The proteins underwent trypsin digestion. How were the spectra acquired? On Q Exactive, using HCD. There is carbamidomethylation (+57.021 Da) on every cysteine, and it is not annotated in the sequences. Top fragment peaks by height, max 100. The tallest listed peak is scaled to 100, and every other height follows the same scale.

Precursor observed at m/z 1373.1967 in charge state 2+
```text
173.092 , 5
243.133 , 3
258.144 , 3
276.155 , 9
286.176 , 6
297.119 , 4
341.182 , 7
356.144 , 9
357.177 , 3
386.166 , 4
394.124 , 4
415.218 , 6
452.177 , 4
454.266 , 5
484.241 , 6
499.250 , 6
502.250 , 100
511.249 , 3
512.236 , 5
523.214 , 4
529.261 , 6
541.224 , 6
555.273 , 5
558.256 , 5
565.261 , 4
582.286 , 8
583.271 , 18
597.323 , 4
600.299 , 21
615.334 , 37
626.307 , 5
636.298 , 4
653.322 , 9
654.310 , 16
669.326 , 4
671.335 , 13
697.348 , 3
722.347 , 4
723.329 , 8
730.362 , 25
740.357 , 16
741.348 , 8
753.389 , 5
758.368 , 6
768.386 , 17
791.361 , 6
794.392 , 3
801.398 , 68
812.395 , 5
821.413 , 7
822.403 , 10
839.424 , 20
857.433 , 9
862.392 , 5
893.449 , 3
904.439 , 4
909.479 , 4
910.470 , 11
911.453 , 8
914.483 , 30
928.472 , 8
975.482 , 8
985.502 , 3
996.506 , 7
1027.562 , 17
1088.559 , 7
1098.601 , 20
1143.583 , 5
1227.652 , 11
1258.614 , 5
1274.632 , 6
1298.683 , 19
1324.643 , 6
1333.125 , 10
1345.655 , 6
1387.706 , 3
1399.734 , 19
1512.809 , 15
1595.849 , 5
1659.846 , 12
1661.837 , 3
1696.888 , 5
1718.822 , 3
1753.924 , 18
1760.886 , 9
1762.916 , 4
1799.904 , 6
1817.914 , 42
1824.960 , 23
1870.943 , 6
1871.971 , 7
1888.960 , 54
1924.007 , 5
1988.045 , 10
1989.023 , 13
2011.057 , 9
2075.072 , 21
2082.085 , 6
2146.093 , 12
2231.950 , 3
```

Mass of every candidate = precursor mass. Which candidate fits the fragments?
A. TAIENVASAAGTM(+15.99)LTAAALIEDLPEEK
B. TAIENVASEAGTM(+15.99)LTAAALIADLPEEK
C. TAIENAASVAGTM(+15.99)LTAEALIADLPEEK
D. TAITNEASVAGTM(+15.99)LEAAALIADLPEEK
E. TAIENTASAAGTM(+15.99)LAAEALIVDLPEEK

C

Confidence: 99%
Matched peaks:
- 276.155: y2+
- 502.250: y4+
- 615.334: y5+
- 730.362: y6+
- 801.398: y7+
- 914.483: y8+
- 1027.562: y9+
- 1098.601: y10+
- 1227.652: y11+
- 1298.683: y12+
- 1399.734: y13+
- 1512.809: y14+
- 1659.846: y15+
- 1760.886: y16+
- 1817.914: y17+
- 1888.960: y18+
- 1988.045: y19+
- 2075.072: y20+
- 2146.093: y21+
- 173.092: b2+
- 286.176: b3+
- 415.218: b4+
- 529.261: b5+
- 600.299: b6+
- 671.335: b7+
- 758.368: b8+
- 857.433: b9+
- 928.472: b10+
- 985.502: b11+
- 1718.822: b18+
- 258.144: y2-H2O+
- 484.241: y4-H2O+
- 597.323: y5-H2O+
- 1595.849: y15-CH4SO+
- 1753.924: y17-CH4SO+
- 1799.904: y17-H2O+
- 1824.960: y18-CH4SO+
- 1870.943: y18-H2O+
- 2011.057: y20-CH4SO+
- 2082.085: y21-CH4SO+
- 511.249: b5-H2O+
- 512.236: b5-NH3+
- 582.286: b6-H2O+
- 583.271: b6-NH3+
- 653.322: b7-H2O+
- 654.310: b7-NH3+
- 740.357: b8-H2O+
- 741.348: b8-NH3+
- 839.424: b9-H2O+
- 910.470: b10-H2O+
- 911.453: b10-NH3+
- 243.133: internal IE
- 356.144: internal PEE
- 357.177: internal IEN
- 386.166: internal ENAA